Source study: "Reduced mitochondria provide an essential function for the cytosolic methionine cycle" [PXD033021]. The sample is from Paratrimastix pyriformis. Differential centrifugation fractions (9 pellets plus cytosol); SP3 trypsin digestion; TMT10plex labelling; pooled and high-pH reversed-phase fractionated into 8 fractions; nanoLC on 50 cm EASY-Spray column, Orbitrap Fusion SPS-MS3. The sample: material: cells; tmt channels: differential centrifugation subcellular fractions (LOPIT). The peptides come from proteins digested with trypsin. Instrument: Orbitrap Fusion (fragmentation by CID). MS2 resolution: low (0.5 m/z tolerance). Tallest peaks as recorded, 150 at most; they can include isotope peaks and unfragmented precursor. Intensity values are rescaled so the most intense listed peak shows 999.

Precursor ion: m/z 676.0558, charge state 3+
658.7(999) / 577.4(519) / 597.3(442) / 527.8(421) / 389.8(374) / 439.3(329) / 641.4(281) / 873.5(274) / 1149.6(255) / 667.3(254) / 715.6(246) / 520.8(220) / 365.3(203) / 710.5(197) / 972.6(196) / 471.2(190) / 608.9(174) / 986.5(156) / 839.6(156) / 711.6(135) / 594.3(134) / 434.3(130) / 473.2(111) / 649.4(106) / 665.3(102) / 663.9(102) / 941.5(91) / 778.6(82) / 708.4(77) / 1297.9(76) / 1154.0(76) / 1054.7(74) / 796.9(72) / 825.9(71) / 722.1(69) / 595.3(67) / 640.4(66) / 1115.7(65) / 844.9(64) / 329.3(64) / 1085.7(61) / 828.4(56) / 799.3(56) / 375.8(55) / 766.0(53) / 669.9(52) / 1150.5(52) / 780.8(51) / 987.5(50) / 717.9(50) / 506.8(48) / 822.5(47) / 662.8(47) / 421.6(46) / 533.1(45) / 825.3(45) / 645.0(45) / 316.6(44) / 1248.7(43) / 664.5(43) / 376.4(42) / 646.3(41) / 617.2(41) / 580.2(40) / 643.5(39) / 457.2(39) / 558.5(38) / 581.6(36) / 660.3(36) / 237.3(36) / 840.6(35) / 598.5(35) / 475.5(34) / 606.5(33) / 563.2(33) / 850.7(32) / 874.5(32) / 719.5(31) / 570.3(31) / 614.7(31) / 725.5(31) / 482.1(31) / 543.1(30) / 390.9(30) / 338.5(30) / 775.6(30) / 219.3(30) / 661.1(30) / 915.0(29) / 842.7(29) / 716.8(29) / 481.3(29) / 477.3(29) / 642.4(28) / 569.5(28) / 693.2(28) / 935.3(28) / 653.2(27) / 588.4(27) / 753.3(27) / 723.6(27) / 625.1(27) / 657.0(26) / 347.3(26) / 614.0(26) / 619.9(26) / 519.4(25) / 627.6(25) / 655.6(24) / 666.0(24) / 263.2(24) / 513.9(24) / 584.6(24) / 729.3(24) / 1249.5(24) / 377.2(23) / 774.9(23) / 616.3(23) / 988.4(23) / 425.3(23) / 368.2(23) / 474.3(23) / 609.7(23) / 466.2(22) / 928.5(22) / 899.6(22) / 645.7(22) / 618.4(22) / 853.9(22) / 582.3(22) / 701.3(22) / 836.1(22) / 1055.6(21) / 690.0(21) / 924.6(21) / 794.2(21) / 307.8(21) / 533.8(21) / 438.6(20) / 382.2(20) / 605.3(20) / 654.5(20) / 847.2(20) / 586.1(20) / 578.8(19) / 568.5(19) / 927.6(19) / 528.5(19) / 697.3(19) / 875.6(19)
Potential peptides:
1. [TMT6plex]-RVEDLVIVYLYGTTR, probability 99%
Formula: C90[13C]4H153N22[15N]O26
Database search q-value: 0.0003
Protein: Adaptor protein complex 1/2 (AP-1/2) (PAPYR_2423, A0ABQ8UQC8)
Protein positions: 873-887
Species: Paratrimastix pyriformis
Residues the ladder does not order: R1-D4, L5-V6, G12-R15
Peak annotations: 365.3 b4²⁺ | 434.3 y4 | 471.2 b6²⁺ | 527.8 b7²⁺ | 577.4 b8²⁺ | 597.3 y5 | 598.5 y5 isotope | 649.4 y11²⁺ | 658.7 b9²⁺ | 710.5 y6 | 715.6 b10²⁺ | 873.5 y7 | 874.5 y7 isotope | 941.5 b6 | 972.6 y8 | 1054.7 b7 | 1055.6 b7 isotope | 1085.7 y9 | 1297.9 y11